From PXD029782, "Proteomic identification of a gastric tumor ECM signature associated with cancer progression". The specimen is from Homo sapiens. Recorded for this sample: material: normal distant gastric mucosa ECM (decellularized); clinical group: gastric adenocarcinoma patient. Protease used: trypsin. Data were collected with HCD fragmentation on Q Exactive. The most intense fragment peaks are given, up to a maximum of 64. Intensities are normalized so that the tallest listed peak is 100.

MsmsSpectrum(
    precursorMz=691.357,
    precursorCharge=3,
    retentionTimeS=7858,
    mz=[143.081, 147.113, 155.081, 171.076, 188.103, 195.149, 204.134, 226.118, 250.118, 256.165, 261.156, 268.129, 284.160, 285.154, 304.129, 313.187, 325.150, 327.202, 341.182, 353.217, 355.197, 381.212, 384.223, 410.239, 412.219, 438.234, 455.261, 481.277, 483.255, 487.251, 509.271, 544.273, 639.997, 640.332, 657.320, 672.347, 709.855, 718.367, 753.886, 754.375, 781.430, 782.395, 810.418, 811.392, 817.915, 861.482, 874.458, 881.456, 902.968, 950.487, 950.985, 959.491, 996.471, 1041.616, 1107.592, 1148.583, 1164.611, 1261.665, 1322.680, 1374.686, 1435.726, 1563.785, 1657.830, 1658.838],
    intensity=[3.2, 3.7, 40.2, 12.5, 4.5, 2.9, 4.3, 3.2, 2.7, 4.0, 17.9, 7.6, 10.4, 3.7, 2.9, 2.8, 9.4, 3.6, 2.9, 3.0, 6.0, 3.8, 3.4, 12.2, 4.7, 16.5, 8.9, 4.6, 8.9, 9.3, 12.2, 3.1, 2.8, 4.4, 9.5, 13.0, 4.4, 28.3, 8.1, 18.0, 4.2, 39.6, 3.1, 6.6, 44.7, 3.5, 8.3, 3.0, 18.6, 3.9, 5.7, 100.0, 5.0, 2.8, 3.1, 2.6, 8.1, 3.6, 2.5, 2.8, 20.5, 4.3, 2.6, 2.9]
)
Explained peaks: [(147.113, "y1"), (204.134, "y2"), (261.156, "y3"), (487.251, "y5"), (544.273, "y6"), (657.320, "y7"), (754.375, "y8"), (811.392, "y9"), (996.471, "y12"), (1322.680, "y15"), (1435.726, "y16"), (718.367, "y16^2"), (753.886, "y17^2"), (1563.785, "y18"), (782.395, "y18^2"), (817.915, "y19^2"), (874.458, "y20^2"), (902.968, "y21^2"), (959.491, "y22^2"), (639.997, "y22^3"), (672.347, "y23^3"), (155.081, "b2"), (268.129, "b3"), (325.150, "b4"), (438.234, "b5"), (509.271, "b6"), (1261.665, "b15"), (709.855, "y16-17^2"), (950.487, "y22-18^2"), (950.985, "y22-17^2"), (250.118, "b3-18"), (410.239, "a5"), (481.277, "a6"), (143.081, "int. P(ox)G-28"), (171.076, "int. P(ox)G"), (226.118, "int. AGP"), (284.160, "int. P(ox)GL"), (313.187, "int. LAGA"), (355.197, "int. P(ox)GLA"), (381.212, "int. PP(ox)GL"), (412.219, "int. P(ox)GLAG"), (483.255, "int. P(ox)GLAGA"), (640.332, "y22^3+i")]
Candidate sequences: {"GPP(ox)GLAGAP(ox)GLRGGAGPP(ox)GPEGGK": "75%"}